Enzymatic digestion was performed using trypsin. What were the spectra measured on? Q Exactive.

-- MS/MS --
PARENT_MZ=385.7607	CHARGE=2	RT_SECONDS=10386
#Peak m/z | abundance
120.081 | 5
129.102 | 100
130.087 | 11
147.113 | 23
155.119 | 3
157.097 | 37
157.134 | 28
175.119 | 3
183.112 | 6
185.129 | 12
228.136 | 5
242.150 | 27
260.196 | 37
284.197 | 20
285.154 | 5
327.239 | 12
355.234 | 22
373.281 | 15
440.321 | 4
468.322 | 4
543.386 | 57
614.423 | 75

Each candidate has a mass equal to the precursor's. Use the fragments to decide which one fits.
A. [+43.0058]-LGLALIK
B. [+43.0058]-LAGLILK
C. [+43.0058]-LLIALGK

B, sequence [+43.0058]-LAGLILK.

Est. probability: 0.85
Ion assignments: [(129.102, "a1+"), (614.423, "y6+"), (543.386, "y5+"), (157.097, "b1+"), (260.196, "y2+"), (242.150, "int AGL"), (147.113, "y1+"), (355.234, "int AGLI"), (284.197, "int GLI"), (373.281, "y3+"), (130.087, "y1-NH3+"), (228.136, "b2+"), (285.154, "b3+")]